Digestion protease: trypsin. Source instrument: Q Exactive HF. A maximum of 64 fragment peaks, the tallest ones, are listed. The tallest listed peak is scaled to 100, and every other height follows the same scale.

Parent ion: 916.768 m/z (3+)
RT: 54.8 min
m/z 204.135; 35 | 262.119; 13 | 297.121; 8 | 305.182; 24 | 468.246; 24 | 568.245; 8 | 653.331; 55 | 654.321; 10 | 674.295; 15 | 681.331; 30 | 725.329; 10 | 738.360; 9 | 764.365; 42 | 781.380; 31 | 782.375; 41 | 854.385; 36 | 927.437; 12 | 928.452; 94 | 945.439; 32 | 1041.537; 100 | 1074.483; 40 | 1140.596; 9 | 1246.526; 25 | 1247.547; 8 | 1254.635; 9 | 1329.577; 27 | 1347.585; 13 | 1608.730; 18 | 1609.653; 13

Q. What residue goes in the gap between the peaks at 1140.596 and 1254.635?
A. Gap 114.039: asparagine (N), residue mass 114.043.

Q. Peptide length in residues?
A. The peptide is 25 residues long.

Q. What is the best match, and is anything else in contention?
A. HSGTANLTYEGDTFNVLFQGQYTGK
Est. probability: 99%

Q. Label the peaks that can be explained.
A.
1041.54  y9
928.45  y8
653.33  y6
764.37  b8-H2O
782.38  b8
1074.48  b10
854.39  b16²⁺
204.14  y2
945.44  b9
781.38  y7
681.33  b7
1329.58  b13-H2O
1246.53  b12
305.18  y3
468.25  y4
674.30  b13²⁺
262.12  int FN
1347.59  b13
927.44  b9-H2O
1140.60  y10
1254.64  y11
568.25  b6

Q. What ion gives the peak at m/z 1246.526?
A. Ion b12 is the peak at m/z 1246.526: the first 12 residues (HSGTANLTYEGD), charge 1+.

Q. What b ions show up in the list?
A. b6, b7, b8, b9, b10, b12, b13 and b16.

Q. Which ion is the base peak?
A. The peak at m/z 1041.537 comes from y9, that is, the last 9 residues (LFQGQYTGK), charge 1+.

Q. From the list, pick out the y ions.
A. y2, y3, y4, y6, y7, y8, y9, y10 and y11.